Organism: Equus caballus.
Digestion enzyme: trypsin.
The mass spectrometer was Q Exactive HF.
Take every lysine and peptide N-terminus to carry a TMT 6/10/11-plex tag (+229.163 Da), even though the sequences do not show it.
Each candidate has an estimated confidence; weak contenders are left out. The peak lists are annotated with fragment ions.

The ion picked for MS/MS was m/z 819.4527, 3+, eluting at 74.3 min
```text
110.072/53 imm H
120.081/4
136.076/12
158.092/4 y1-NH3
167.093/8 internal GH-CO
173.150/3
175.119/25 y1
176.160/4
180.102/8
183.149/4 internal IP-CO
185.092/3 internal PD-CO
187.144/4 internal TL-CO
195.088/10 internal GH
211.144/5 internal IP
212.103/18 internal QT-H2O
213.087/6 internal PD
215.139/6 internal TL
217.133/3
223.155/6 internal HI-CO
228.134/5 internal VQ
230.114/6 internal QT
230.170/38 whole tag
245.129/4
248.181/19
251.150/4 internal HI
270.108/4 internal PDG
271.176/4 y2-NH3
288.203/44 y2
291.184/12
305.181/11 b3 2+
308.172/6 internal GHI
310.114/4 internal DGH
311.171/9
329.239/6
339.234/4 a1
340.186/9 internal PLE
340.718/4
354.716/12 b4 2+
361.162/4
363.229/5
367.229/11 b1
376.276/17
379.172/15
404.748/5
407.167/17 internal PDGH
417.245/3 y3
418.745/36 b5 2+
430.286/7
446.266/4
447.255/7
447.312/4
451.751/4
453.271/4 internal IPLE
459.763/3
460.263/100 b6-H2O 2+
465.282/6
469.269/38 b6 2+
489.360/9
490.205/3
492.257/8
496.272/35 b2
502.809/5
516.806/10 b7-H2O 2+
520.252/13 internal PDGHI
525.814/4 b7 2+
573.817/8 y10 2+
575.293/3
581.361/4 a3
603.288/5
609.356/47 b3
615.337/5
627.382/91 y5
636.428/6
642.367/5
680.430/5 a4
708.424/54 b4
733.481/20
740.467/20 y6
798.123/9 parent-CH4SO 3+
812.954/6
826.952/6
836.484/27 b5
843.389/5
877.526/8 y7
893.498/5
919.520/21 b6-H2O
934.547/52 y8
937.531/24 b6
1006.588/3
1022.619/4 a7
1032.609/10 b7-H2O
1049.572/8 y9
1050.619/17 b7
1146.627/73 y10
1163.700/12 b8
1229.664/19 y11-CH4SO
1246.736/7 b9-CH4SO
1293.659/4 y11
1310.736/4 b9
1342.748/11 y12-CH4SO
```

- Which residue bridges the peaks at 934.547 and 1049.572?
  With a residue mass of 115.027, aspartate (D) matches the gap of 115.025.

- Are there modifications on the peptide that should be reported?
  Yes, list oxidation on M9.

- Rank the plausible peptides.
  {"HEIVQTLLM[+15.9949]PDGHIPLEIR": "99%"}

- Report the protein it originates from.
  Methanethiol oxidase (SELENBP1, F7CI32), residues 351 to 369.

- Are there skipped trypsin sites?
  No site was missed.